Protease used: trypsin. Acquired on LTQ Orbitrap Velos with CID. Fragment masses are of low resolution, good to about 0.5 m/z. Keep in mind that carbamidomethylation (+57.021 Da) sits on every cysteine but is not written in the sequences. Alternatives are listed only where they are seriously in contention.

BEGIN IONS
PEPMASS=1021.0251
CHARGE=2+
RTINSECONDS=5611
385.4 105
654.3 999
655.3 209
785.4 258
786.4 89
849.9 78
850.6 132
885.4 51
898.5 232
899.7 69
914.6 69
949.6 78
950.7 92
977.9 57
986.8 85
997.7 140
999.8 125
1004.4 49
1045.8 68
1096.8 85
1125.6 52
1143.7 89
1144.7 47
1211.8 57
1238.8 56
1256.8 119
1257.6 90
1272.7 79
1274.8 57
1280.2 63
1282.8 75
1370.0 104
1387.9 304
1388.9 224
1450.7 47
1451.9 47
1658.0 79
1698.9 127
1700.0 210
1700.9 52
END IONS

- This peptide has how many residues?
  Residues: 20.

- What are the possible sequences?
    ISAAPGDFADVVLMPGDPLR - very high, 99%

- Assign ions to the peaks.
  385.4,y3
654.3,y6
655.3,y6 M+1
785.4,y7
786.4,y7 M+1
849.9,y16 2+
885.4,y17 2+
898.5,y8
899.7,y8 M+1
997.7,y9
1096.8,y10
1125.6,b12-H2O
1143.7,b12
1144.7,b12 M+1
1211.8,y11
1238.8,b13-H2O
1256.8,b13
1257.6,b13 M+1
1282.8,y12
1387.9,b14
1388.9,b14 M+1
1698.9,y16

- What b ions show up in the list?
  b12, b13 and b14.

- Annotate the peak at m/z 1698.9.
  m/z 1698.9: y16, the last 16 residues (PGDFADVVLMPGDPLR), charge 1+.